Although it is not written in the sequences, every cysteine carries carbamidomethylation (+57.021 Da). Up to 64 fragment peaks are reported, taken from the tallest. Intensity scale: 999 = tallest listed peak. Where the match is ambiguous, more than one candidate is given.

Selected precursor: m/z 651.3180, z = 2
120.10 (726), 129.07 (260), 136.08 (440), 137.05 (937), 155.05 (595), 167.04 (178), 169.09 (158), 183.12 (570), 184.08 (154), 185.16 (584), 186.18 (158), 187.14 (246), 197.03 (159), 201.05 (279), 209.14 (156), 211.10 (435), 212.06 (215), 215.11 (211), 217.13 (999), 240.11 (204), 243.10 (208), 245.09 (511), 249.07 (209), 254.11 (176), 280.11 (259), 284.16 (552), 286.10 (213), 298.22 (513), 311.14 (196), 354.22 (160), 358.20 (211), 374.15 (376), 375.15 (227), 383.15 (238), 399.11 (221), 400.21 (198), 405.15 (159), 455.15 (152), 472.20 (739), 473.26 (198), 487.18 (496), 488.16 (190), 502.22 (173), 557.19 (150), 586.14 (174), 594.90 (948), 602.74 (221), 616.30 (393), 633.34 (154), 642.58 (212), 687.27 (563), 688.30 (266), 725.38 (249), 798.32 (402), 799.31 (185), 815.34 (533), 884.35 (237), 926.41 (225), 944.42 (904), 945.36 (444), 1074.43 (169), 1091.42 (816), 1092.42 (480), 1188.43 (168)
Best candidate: LPFEQAESNMK[Label:13C(6)15N(2)]
Match probability: 99%
Alternatives: none close
Mods: a heavy SILAC label on K11 | Mass error: +0.1 ppm | Share of listed intensity explained: 50% | Bond coverage: 9 of 10 | Source protein: Vacuolar protein sorting-associated protein 11 homolog (VPS11, Q9H270) | Protein's organism: Homo sapiens | Observed mass: 1300.621 Da | Order not shown by the fragments: E7-S8
Labelled peaks: 120.10 (F immonium) | 137.05 (y1-H2O) | 155.05 (y1) | 183.12 (a2) | 211.10 (b2) | 286.10 (y2) | 358.20 (b3) | 383.15 (y3-NH3) | 400.21 (y3) | 487.18 (y4 or b4) | 594.90 (y10++) | 616.30 (y5) | 687.27 (y6) | 688.30 (y6 isotope) | 798.32 (b7-NH3 or y7-NH3) | 815.34 (y7) | 884.35 (b8-H2O) | 926.41 (y8-H2O) | 944.42 (y8) | 945.36 (y8 isotope) | 1074.43 (y9-NH3) | 1091.42 (y9) | 1092.42 (y9 isotope) | 1188.43 (y10)

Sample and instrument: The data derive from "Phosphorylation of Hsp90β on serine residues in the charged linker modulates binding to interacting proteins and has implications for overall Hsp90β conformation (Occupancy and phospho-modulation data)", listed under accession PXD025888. The sample analysed here came from Homo sapiens. Tandem mass spectra were obtained on Orbitrap Fusion. Low-resolution MS/MS; allow 0.5 m/z on fragment masses.